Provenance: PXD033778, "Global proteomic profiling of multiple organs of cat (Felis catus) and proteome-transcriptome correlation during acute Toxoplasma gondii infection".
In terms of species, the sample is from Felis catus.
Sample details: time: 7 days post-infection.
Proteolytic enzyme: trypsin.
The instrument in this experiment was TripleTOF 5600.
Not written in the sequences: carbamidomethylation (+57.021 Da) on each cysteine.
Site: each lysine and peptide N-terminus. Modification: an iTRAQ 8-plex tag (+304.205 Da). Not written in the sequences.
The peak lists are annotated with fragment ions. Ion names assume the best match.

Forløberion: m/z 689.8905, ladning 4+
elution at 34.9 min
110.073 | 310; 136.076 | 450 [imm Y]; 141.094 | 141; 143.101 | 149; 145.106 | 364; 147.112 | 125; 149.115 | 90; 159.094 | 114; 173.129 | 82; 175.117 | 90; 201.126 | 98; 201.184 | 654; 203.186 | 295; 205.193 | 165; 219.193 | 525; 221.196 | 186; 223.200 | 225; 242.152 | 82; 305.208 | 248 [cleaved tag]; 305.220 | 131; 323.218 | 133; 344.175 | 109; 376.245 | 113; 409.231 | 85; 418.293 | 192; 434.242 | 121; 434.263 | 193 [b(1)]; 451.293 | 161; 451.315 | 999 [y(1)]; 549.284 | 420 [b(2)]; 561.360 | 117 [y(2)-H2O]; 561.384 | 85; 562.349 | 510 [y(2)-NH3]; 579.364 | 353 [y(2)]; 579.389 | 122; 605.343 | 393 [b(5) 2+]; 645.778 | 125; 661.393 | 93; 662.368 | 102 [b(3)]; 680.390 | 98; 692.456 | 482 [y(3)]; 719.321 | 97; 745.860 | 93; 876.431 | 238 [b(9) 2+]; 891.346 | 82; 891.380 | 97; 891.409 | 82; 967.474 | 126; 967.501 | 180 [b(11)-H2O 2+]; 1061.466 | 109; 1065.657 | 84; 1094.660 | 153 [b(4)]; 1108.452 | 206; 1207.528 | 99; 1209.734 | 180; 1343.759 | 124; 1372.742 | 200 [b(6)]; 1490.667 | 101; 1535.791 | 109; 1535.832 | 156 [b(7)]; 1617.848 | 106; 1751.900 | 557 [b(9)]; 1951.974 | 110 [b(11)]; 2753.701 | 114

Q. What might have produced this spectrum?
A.
* EDIKDYYTDLSILQK [0.99]

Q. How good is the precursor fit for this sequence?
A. With a calculated m/z of 689.8926, the error comes to -3.0 ppm.

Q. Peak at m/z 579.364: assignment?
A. What appears at m/z 579.364 is y(2), namely the last 2 residues (QK), charge 1+.